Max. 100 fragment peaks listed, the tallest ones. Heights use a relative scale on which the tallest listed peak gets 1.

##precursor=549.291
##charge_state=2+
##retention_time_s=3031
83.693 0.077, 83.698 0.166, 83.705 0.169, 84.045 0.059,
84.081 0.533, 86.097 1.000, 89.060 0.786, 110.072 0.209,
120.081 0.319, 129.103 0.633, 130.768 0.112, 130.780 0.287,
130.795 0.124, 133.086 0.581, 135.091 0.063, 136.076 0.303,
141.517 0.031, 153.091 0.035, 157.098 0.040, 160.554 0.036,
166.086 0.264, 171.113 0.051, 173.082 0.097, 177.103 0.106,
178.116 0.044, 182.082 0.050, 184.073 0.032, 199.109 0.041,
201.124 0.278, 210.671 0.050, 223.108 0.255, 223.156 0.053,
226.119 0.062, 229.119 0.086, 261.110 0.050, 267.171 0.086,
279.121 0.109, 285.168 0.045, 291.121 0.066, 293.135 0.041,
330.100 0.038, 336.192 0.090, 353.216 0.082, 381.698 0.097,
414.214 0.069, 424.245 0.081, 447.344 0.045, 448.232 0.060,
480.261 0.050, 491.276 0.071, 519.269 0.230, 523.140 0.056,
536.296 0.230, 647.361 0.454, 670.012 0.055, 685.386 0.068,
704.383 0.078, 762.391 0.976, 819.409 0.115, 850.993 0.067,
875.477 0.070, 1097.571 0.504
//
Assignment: RQYAKDIGF
Probability: 0.99
Not ruled out: none in contention
PTMs: none
Molecular formula: C50H76N14O14
Calculated monoisotopic mass: 1096.5665 Da
Backbone bonds with an ion: 7 of 8
Assigned peaks: imm. Q-NH3 at 84.045; imm. K-NH3 at 84.081; imm. L/I at 86.097; imm. F at 120.081; imm. Y at 136.076; y1+ at 166.086; y2+ at 223.108; b2+ at 285.168; y3+ at 336.192; b6++ at 381.698; b3+ at 448.232; a4+ at 491.276; b4+ at 519.269; b5+ at 647.361; b6+ at 762.391; b7+ at 875.477; parent+ at 1097.571

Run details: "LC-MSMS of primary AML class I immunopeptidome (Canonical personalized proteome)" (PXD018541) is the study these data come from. Species sampled: Homo sapiens. Conditions of this sample: material: leukemic blasts; clinical group: acute myeloid leukemia; extract: MHC class I peptides. Undigested sample; no protease applied. Spectra from Q Exactive HF.